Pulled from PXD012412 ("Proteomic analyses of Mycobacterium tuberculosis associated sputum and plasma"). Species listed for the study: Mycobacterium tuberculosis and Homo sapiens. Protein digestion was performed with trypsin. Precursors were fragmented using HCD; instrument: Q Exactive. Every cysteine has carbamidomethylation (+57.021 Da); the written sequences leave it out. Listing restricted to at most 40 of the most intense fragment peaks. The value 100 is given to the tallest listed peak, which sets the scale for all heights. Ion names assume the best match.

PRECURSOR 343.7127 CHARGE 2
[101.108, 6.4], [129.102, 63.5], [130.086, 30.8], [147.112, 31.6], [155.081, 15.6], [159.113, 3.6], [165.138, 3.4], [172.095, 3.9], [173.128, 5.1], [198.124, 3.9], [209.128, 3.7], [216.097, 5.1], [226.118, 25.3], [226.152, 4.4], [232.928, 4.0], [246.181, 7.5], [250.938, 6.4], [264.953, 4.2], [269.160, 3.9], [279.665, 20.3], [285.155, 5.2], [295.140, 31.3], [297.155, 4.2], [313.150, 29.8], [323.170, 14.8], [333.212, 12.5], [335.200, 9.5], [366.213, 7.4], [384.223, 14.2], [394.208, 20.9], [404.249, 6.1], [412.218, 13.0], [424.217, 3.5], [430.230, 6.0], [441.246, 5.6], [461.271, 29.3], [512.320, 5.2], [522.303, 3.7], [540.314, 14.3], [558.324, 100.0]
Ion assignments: 101.108 a1, 129.102 y1-18, 130.086 y1-17, 147.112 y1, 155.081 int PG, 209.128 b2-17, 216.097 int GAS, 226.118 int PGA, 226.152 b2, 246.181 y2, 279.665 y6(2+), 313.150 int PGAS, 333.212 y3, 335.200 p-17(2+), 404.249 y4, 412.218 int PGASV, 424.217 b5-17, 441.246 b5, 461.271 y5, 512.320 a6, 522.303 b6-18, 540.314 b6, 558.324 y6
Top candidate: KPGASVK (99%)
Precursor error: -2.1 ppm
Stretches of unproven order: none